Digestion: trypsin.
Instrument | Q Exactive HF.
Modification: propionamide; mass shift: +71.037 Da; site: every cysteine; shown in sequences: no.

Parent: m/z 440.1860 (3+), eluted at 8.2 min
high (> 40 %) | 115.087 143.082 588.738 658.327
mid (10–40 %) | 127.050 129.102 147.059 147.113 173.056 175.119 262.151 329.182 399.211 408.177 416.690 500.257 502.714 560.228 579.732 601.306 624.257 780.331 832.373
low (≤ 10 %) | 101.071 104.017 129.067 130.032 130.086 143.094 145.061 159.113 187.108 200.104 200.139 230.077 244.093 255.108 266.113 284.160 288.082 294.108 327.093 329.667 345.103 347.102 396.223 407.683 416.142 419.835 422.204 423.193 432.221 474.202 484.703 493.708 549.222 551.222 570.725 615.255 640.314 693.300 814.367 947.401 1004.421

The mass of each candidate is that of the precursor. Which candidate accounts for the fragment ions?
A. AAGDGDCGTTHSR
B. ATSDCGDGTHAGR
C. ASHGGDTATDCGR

A

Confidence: very high
Labelled peaks: y1+ = 175.119, y2+ = 262.151, y3+ = 399.211, y4+ = 500.257, y5+ = 601.306, y6+ = 658.327, y6++ = 329.667, y7+ = 832.373, y7++ = 416.690, y8+ = 947.401, y8++ = 474.202, y9+ = 1004.421, y9++ = 502.714, y10++ = 560.228, y11++ = 588.738, y12++ = 624.257, b2+ = 143.082, b3+ = 200.104, y6-H2O+ = 640.314, y7-H2O+ = 814.367, y7-H2O++ = 407.683, y7-NH3++ = 408.177, y9-H2O++ = 493.708, y10-H2O++ = 551.222, y11-H2O++ = 579.732, y12-H2O++ = 615.255, a2+ = 115.087, int(AG-CO) = 101.071, int(AG) = 129.067, int(GD-CO) = 145.061, int(GD) = 173.056, int(GDG) = 230.077, int(AGD) = 244.093, int(DGD) = 288.082, int(GDGD) = 345.103, int(GDC) = 347.102